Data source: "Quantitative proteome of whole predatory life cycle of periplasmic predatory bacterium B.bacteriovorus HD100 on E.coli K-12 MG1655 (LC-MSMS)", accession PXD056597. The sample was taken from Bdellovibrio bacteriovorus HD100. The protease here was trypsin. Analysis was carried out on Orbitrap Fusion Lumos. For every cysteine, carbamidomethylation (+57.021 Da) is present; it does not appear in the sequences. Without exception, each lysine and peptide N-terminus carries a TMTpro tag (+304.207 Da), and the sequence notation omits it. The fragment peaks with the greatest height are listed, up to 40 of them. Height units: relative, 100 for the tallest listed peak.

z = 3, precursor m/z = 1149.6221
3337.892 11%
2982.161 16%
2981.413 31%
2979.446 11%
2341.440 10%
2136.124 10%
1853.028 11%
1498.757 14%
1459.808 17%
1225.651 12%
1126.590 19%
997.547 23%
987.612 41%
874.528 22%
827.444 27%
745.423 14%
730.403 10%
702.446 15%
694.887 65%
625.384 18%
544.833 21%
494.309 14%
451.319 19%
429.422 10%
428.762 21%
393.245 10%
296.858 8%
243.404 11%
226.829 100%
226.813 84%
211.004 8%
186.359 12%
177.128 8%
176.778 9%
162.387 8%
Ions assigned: 451.319: y1 +K; 625.384: y3 +SS; 827.444: y5 +SD; 997.547: y7 +GL; 1126.590: y8 +E; 1225.651: y9 +V; 702.446: b5; 874.528: b7 +TA; 987.612: b8 +I; 1459.808: b13
Hits: {"GAVGLTAITDNAALTYLGSQVEGLSDSSK": "very likely"}
Elemental formula: C137[13C]14H250N34[15N]4O52
Calculated monoisotopic mass: 3445.8437 Da
Precursor error: +0.2 ppm
Intensity explained: 29%
Bond coverage: 10 of 28
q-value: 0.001
Source protein: Na+/H+ antiporter (Bd2585, Q6MK29)
Position in protein: 342-370
Measured neutral mass: 3445.844 Da